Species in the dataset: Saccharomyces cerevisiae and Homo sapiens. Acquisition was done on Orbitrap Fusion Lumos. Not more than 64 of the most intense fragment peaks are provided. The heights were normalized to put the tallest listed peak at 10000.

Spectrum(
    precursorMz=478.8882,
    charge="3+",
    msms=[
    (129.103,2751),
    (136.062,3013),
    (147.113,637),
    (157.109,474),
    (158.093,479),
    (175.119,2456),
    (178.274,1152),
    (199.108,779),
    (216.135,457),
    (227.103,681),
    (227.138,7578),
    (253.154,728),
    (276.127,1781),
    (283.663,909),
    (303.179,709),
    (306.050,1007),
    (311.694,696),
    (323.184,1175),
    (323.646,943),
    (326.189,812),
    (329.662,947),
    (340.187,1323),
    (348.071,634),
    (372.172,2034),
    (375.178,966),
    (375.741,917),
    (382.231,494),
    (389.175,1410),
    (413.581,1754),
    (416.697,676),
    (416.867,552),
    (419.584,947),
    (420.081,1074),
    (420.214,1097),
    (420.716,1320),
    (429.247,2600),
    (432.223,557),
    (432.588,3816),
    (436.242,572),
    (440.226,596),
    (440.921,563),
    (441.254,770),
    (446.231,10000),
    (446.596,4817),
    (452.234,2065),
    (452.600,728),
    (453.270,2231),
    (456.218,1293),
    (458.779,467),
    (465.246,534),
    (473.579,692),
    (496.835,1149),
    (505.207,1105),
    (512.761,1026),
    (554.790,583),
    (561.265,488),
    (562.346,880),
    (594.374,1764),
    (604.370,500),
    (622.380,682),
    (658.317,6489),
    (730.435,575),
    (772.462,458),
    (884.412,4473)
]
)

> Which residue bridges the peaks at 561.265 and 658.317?
The peaks are 97.052 apart, matching proline (P) with residue mass 97.053.

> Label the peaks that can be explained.
175.119 → y1 +R
303.179 → y3 +AG
432.223 → y4 +E
561.265 → y5 +E
658.317 → y6 +P
329.662 → y6++
884.412 → y8 +PE
157.109 → b2++ +RR
276.127 → b4++ +GT(ph)
389.175 → b6++ +PE
158.093 → y1-NH3
453.270 → b4-H3PO4
227.138 → b4-H3PO4++
340.187 → b6-H3PO4++
446.231 → p-H3PO4+++
199.108 → internal-PE-CO
227.103 → internal-PE

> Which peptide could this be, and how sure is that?
* RRGT(ph)PEPEEAGR, 0.99

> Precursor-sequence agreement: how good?
Theoretical m/z 478.8877; mass error +1.1 ppm.

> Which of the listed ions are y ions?
y1, y3, y4, y5, y6 and y8.